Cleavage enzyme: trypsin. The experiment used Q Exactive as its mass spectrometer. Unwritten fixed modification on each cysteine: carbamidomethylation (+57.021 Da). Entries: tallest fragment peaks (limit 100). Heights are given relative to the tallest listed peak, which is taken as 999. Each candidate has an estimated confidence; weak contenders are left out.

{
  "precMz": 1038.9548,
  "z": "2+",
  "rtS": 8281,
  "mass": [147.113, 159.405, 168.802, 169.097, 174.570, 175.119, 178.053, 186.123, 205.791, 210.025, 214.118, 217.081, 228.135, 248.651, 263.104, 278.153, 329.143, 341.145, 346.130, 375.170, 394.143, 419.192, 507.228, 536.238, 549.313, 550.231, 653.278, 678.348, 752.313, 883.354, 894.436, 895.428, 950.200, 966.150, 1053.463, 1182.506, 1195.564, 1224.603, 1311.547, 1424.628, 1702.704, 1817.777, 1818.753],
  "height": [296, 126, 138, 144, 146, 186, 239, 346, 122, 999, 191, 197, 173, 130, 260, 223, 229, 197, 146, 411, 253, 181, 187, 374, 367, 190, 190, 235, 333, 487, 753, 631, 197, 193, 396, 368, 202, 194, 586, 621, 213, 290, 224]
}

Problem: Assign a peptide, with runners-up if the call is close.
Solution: MKDFMLEEGIMTDEEMK
How sure: secure
Alternatives: -

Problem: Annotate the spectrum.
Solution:
1424.63  y12
1311.55  y11
883.35  y7
375.17  b3
1053.46  y9
536.24  y4
1182.51  y10
752.31  y6
147.11  y1
1817.78  y15
394.14  int DFM
278.15  y2
653.28  b5
507.23  int DFML

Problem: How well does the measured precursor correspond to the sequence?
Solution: Theoretical m/z = 1038.9535, thus error = +1.3 ppm.